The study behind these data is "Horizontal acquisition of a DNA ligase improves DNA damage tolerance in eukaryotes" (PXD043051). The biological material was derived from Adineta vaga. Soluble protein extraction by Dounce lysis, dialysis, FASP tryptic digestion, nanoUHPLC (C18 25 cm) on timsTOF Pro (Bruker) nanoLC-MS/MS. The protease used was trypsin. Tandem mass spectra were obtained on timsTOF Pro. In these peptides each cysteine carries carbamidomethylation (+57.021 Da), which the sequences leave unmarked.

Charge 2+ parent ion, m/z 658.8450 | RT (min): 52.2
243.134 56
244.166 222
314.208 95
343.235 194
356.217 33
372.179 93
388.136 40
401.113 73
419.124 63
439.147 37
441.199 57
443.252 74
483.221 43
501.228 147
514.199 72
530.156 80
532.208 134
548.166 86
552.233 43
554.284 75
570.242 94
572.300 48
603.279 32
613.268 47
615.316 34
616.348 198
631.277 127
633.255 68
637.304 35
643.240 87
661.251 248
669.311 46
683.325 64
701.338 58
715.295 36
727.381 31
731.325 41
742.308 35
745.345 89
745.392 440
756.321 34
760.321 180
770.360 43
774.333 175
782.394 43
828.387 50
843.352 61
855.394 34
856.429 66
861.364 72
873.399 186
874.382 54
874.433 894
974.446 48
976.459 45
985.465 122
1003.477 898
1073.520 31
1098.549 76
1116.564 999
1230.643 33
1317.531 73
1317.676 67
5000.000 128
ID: SILEEECIVPK
Match confidence: 99%
Alternative assignments: none
Modifications: only the fixed ones; Formula: C57H97N13O20S; Calculated mass: 1315.6694 Da; Precursor mass error: +4.6 ppm; Observed mass: 1315.675 Da
What each peak is: y2+ = 244.17; y3+ = 343.24; y5+ = 616.35; y6+ = 745.39; y7+ = 874.43; y8+ = 1003.48; y9+ = 1116.56; b3+ = 314.21; b4+ = 443.25; b5+ = 572.30; b6+ = 701.34; b7+ = 861.36; b8+ = 974.45; b9+ = 1073.52; y6-H2O+ = 727.38; y7-H2O+ = 856.43; y8-H2O+ = 985.47; y9-H2O+ = 1098.55; b5-H2O+ = 554.28; b6-H2O+ = 683.33; b7-H2O+ = 843.35; int. LE = 243.13; int. ILE = 356.22; int. LEE = 372.18; int. EEE = 388.14; int. EEC-H2O = 401.11; int. EEC = 419.12; int. EECI = 532.21; int. EEEC = 548.17